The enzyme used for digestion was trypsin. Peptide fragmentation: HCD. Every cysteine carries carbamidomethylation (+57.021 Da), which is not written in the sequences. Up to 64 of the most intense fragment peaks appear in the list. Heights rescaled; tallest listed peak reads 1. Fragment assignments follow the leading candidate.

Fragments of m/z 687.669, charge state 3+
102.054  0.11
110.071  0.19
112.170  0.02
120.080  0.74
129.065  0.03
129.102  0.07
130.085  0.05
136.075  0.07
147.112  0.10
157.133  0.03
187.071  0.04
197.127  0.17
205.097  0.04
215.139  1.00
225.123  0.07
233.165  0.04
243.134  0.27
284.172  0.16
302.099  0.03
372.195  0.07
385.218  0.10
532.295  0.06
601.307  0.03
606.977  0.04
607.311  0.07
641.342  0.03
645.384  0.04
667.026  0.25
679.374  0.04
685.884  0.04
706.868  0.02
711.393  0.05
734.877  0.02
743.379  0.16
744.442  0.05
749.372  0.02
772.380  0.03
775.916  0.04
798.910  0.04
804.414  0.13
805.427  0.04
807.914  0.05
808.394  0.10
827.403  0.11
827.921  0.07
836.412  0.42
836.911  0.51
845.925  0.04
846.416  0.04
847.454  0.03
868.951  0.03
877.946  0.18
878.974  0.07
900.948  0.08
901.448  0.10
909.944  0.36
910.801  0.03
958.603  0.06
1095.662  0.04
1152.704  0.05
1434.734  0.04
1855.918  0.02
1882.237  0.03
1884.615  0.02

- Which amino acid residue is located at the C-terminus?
  Residue: lysine (K).

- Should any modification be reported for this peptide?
  Yes, the peptide carries oxidation on M8.

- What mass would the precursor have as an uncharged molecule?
  The neutral mass is 2059.985 Da, from (m/z − 1.00728) × 3.

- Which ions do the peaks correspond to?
  a1: 102.054
Imm-H: 110.071
Imm-F: 120.080
y1-H2O: 129.102
y1-NH3: 130.085
y1: 147.112
int GE: 187.071
int FG: 205.097
a2: 215.139
b2-H2O: 225.123
b2: 243.134
y2: 284.172
int GED: 302.099
b3-H2O: 372.195
y3: 385.218
y4: 532.295
y11-H2O(2+): 641.342
y5: 645.384
y13-NH3(2+): 734.877
y13(2+): 743.379
y6: 744.442
y14-H2O(2+): 798.910
y15-CH4SO(2+): 804.414
y14(2+): 807.914
y15-H2O(2+): 827.403
y15(2+): 836.412
y15(2+) M+1: 836.911
y16-CH4SO(2+): 877.946
y16-H2O(2+): 900.948
y16-NH3(2+): 901.448
y16(2+): 909.944

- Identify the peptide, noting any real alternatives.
  EIFGEDAM[Oxidation]GHTIVLFTHK (prob. 0.90)

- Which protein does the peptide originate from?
  GTPase IMAP family member 2 (GIMAP2, Q9UG22), residues 131 to 148.

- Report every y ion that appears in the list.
  y1, y2, y3, y4, y5, y6, y13, y14, y15 and y16.

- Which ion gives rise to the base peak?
  mz=215.139; ion=a2; description=the first 2 residues (EI), charge 1+, minus CO

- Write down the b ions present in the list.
  b2.